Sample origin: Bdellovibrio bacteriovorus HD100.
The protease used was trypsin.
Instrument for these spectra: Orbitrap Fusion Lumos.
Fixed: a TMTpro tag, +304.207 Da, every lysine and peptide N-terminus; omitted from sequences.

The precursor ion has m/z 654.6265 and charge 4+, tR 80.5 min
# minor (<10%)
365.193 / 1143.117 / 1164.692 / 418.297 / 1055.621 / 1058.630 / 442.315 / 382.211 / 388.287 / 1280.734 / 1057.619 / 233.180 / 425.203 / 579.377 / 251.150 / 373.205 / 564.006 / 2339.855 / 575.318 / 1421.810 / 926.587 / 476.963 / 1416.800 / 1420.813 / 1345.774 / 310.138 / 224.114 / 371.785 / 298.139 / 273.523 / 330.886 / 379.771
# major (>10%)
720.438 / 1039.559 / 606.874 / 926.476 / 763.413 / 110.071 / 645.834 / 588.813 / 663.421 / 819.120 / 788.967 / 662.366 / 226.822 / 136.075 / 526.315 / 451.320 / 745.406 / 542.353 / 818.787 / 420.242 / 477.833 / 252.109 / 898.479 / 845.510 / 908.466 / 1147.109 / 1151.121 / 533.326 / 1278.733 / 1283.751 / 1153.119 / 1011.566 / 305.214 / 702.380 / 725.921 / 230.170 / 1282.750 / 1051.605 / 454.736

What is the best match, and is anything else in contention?
1. DLETYLHNIEEAKK (0.99)

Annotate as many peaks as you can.
y7 2+ at 720.438, b6 at 1039.559, y5 2+ at 606.874, b5 at 926.476, b4 at 763.413, imm(H) at 110.071, b8 2+ at 645.834, b7 2+ at 588.813, y6 2+ at 663.421, y8 2+ at 788.967, b3 at 662.366, imm(Y) at 136.075, y8 3+ at 526.315, y1 at 451.320, b4-H2O at 745.406, y4 2+ at 542.353, b1 at 420.242, y3 2+ at 477.833, internal-HN at 252.109, a5 at 898.479, y9 2+ at 845.510, b5-H2O at 908.466, b2 at 533.326, a6 at 1011.566, cleaved tag at 305.214, b9 2+ at 702.380, internal-LHN at 365.193, y2 2+ at 442.315, internal-LH at 251.150, y9 3+ at 564.006, internal-HN-CO at 224.114

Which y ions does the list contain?
y1, y2, y3, y4, y5, y6, y7, y8 and y9.

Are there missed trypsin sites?
Missed cleavage count: 1; located after K13.

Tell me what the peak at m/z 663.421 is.
Ion: y6 2+. m/z: 663.421. Corresponds to the last 6 residues (IEEAKK), charge 2+.

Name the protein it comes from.
Threonine--tRNA ligase (thrS, Q6MML0), residues 236 to 249.